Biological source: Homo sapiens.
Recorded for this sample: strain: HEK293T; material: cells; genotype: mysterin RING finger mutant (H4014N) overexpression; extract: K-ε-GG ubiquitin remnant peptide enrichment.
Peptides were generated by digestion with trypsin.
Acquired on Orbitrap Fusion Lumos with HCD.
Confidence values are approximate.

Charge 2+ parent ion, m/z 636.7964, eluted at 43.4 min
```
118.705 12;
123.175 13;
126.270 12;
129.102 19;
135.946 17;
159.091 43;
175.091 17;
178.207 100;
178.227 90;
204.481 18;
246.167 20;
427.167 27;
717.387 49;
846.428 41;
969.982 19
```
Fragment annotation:
y5: 717.387
y6: 846.428
b3: 427.167
y1-18: 129.102
immonium W: 159.091
Candidates, best first:
  (pyro)-QEWEAK(gg)QEK | 0.85
  anything else | 0.15
Mods: cyclisation to pyroglutamate on the N-terminus and a diglycine remnant of ubiquitin on K6
Calculated mass: 1271.5782 Da
Precursor error: +0.0 ppm
Explained intensity: 36%
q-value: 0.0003
Order taken from the database: Q1-W3, A5-K9